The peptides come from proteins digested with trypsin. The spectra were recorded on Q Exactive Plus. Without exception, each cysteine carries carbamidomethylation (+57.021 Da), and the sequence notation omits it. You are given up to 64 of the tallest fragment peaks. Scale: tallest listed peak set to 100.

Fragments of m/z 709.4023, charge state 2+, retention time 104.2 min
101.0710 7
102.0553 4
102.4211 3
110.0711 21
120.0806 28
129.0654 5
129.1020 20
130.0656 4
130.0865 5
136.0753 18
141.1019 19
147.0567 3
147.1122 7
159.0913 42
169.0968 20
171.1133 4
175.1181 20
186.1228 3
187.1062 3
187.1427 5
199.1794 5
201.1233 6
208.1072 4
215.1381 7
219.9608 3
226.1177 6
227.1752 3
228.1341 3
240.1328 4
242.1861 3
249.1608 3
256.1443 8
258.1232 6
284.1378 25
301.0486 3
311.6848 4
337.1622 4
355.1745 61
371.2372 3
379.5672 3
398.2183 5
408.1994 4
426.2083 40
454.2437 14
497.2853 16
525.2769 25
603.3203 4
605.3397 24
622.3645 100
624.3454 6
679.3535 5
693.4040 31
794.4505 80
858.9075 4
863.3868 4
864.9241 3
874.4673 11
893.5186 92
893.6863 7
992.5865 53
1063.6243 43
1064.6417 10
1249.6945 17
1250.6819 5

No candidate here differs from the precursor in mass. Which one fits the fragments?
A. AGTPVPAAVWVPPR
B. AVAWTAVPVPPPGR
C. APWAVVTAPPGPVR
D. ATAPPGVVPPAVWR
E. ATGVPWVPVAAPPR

C. b and y ions matched in the spectrum: 3 for A, 4 for B, 14 for C, 2 for D and 2 for E.

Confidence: confident, 99%
Ions assigned: 175.1181 y1 | 371.2372 y3 | 622.3645 y6 | 693.4040 y7 | 794.4505 y8 | 893.5186 y9 | 992.5865 y10 | 1063.6243 y11 | 1249.6945 y12 | 169.0968 b2 | 355.1745 b3 | 426.2083 b4 | 525.2769 b5 | 624.3454 b6 | 605.3397 y6-17 | 337.1622 b3-18 | 408.1994 b4-18 | 141.1019 a2 | 398.2183 a4 | 497.2853 a5 | 171.1133 internal AV | 201.1233 internal VT | 256.1443 internal PW-28 | 258.1232 internal WA | 284.1378 internal PW | 454.2437 internal PWAV | 159.0913 imm. W